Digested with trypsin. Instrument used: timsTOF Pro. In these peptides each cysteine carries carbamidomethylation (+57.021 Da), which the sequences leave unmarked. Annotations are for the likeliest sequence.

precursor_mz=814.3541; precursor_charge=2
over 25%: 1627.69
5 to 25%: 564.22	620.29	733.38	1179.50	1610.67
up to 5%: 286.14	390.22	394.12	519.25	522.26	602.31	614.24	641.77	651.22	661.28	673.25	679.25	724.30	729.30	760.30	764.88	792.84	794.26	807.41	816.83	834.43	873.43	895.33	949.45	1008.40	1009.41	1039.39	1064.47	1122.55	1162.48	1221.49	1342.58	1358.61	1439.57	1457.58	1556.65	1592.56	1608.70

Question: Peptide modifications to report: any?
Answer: None.

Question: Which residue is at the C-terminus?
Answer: R = arginine.

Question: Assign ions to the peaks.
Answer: 390.22 [y3]; 519.25 [y4]; 620.29 [y5]; 733.38 [y6]; 834.43 [y7]; 949.45 [y8]; 1064.47 [y9]; 1179.50 [y10]; 1342.58 [y11]; 1457.58 [y12]; 729.30 [y12^2+]; 1556.65 [y13]; 286.14 [b3]; 564.22 [b5]; 679.25 [b6]; 794.26 [b7]; 895.33 [b8]; 1008.40 [b9]; 1162.48 [y10-NH3]; 1439.57 [y12-H2O]; 1627.69 [precursor]; 394.12 [internal-DYD]

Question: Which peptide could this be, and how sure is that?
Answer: AVDYDDDTLTENTR [almost certain, 99%]

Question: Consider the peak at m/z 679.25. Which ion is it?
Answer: m/z 679.25 = b6; the first 6 residues (AVDYDD), charge 1+.